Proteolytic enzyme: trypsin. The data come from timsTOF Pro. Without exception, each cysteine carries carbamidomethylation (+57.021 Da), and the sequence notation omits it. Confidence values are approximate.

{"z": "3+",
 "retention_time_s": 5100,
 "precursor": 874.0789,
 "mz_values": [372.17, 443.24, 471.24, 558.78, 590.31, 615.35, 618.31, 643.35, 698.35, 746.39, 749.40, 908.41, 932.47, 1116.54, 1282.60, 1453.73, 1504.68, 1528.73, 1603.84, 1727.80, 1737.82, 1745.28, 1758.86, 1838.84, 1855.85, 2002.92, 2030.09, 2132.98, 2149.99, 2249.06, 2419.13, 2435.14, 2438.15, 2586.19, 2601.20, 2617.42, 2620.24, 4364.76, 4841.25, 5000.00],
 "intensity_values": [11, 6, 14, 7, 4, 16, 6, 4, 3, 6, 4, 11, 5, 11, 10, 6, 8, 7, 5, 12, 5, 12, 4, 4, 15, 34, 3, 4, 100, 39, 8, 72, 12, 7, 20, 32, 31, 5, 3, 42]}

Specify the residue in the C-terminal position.
Arginine (R).

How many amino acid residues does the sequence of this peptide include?
It has 21 residues.

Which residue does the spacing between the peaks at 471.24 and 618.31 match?
Difference 147.07, in line with phenylalanine (F) (residue mass 147.07).

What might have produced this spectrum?
GQWVFFQNCHLSPSWMPTLER
Reliability: confident

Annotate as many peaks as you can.
372.17 = b3, 443.24 = a4, 471.24 = b4, 558.78 = y9++, 590.31 = a5, 615.35 = y5, 618.31 = b5, 746.39 = y6, 932.47 = y7, 1116.54 = y9, 1453.73 = y12, 1504.68 = b12, 1727.80 = y14, 1838.84 = y15-NH3, 1855.85 = y15, 2002.92 = y16, 2132.98 = y17-NH3, 2149.99 = y17, 2249.06 = y18, 2435.14 = y19

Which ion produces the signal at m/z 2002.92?
The identity of the m/z 2002.92 peak is y16: the last 16 residues (FQNCHLSPSWMPTLER), charge 1+.

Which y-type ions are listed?
y5, y6, y7, y9, y12, y14, y15, y16, y17, y18 and y19.